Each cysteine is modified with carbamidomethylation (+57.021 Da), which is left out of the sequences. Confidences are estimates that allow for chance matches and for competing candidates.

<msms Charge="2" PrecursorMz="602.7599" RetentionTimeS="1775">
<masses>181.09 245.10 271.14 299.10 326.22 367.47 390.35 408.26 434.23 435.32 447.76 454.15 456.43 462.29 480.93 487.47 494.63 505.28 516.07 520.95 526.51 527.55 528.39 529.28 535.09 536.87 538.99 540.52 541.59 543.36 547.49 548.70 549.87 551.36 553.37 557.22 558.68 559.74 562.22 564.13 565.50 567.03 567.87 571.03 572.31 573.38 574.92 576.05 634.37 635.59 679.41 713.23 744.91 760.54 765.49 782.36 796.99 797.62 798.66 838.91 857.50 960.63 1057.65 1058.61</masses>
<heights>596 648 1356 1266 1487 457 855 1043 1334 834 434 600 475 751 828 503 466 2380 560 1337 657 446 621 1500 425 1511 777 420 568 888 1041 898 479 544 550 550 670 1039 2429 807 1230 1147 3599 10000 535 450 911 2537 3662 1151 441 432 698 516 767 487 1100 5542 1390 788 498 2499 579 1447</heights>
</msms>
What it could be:
  M[+15.9949]PYYEACVR (secure, 99%)
Formula: C52H77N13O16S2
Monoisotopic mass: 1203.5053 Da
Precursor mass error: -0.0 ppm
Share of listed intensity explained: 42%
Cleavages seen: 6 of 8
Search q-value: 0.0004
Observed mass: 1203.505 Da
Stretches of unproven order: C7-R9
What each peak is:
245.10: b2
390.35: b3-18 or y6-18(2+)
408.26: b3
434.23: y3
480.93: y7(2+)
505.28: y4
529.28: y8(2+)
553.37: b4-18
571.03: b4
634.37: y5
797.62: y6
798.66: y6 M+1
960.63: y7
1057.65: y8

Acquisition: Sample source (organism): Gallus gallus. Sample details: strain: Lohmann Tradition laying hens; material: egg vitelline membrane; time: 0 days (freshly laid); treatment: none (freshly laid). enzyme=trypsin. MS/MS acquired on LTQ Orbitrap Velos. Low-resolution MS/MS; allow 0.5 m/z on fragment masses.